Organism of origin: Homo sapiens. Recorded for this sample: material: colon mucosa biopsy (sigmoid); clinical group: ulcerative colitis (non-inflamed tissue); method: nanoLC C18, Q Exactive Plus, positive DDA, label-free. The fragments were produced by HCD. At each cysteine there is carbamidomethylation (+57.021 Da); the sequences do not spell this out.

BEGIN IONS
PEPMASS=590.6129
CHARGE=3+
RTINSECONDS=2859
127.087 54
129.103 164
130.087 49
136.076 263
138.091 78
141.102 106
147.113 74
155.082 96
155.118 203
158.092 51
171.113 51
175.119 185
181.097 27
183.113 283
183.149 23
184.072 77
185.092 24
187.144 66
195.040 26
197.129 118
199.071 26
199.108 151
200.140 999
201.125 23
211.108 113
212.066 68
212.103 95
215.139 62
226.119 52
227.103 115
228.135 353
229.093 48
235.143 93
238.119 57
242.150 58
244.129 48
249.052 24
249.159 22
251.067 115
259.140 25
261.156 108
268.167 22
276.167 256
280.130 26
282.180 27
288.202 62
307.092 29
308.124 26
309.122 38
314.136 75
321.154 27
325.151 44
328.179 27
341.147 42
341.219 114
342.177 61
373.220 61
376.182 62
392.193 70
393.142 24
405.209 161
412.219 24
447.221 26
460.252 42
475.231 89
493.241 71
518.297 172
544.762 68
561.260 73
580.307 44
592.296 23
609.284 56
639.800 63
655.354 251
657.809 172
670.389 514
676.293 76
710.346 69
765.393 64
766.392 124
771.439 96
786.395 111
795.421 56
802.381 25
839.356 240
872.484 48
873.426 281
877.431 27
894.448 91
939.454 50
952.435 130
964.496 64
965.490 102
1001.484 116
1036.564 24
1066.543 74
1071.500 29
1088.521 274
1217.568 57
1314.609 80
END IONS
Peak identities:
m/z 200.140: a2
m/z 228.135: b2
m/z 873.426: y7
m/z 1088.521: y9
m/z 276.167: y2
m/z 655.354: y5
m/z 175.119: y1
m/z 518.297: y4
m/z 657.809: y11 2+
m/z 405.209: y3
m/z 1001.484: y8
m/z 211.108: b2-NH3
m/z 786.395: y6
m/z 1314.609: y11
m/z 314.136: int PES
m/z 544.762: y9 2+
m/z 342.177: b3
m/z 1217.568: y10
m/z 609.284: y10 2+
m/z 158.092: y1-NH3
m/z 325.151: b3-NH3
m/z 341.147: int NPE
m/z 1071.500: y9-NH3
m/z 328.179: y5 2+
m/z 259.140: y2-NH3
Plausible peptides: {"NLNNPESQSMHLETR": "near certain"}
Modified residues: none; Elemental formula: C71H116N24O27S; Monoisotopic mass: 1768.8162 Da; Explained intensity: 41%; Bond coverage: 13 of 14; Protein: Eukaryotic translation initiation factor 3 subunit A (EIF3A, Q14152); Species: Homo sapiens; Observed mass: 1768.817 Da; Order not fixed by the main ion series: N1-L2